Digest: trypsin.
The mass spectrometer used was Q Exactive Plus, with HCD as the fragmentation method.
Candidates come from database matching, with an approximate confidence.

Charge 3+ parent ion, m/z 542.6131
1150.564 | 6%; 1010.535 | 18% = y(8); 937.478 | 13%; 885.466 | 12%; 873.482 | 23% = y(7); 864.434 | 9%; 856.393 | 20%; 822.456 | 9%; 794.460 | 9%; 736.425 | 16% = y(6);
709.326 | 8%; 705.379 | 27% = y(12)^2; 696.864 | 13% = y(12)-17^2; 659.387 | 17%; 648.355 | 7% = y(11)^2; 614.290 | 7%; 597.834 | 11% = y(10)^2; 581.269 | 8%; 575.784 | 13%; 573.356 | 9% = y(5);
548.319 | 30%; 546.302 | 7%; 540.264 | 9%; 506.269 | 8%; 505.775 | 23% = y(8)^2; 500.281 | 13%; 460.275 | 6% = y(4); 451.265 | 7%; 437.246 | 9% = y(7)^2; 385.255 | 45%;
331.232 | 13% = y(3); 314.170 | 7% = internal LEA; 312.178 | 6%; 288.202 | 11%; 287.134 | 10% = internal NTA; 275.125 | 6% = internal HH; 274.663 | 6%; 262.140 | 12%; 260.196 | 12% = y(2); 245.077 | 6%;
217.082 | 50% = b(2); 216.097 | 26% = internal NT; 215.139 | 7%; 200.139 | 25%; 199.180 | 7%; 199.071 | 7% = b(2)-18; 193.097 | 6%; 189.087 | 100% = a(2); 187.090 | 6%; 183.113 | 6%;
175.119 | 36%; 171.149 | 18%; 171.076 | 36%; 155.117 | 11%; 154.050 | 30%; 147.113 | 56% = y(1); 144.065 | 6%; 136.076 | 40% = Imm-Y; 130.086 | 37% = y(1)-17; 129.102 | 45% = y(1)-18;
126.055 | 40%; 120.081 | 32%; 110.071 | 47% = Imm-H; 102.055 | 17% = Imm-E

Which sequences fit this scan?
{"SENTAIHHYLEALK": "99%"}

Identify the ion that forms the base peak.
m/z 189.087 is identified as a(2), representing the first 2 residues (SE), charge 1+, minus CO.